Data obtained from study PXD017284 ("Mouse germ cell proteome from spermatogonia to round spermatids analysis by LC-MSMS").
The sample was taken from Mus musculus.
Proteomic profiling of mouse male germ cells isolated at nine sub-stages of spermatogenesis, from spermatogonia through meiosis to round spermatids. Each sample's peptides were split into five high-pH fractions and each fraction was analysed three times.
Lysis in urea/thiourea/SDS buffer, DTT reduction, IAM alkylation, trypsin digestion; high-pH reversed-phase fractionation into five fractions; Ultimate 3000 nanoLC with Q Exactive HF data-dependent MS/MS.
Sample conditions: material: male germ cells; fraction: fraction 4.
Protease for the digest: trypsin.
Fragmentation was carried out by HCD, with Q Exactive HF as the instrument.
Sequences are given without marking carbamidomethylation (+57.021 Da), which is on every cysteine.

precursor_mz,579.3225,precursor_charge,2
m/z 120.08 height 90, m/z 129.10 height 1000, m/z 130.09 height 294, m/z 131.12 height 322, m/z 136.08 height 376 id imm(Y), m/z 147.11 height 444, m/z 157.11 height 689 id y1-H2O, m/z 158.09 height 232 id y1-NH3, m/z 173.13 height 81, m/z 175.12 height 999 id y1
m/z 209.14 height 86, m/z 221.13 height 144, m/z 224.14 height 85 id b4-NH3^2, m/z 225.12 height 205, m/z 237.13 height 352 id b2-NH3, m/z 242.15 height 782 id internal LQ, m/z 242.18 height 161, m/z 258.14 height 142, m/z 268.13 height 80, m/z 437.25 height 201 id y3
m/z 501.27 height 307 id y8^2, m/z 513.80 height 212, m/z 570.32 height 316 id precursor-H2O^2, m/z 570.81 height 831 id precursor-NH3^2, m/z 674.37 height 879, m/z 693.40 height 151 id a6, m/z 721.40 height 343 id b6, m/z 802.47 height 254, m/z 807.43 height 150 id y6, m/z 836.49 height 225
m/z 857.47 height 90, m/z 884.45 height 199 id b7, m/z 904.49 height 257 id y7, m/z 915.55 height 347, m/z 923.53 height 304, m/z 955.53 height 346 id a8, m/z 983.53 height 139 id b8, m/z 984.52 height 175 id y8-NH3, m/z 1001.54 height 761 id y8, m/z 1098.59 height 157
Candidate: RPPLQEYVR
Probability: 99%
Other possibilities: none in contention
Modifications: none | Chemical formula: C52H84N16O14 | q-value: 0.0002 | Protein match: Regulator of nonsense transcripts 2 (Upf2, A2AT37) | Protein positions: 766-774 | Protein's organism: Mus musculus | Observed mass: 1156.630 Da | Order taken from the database: L4-E6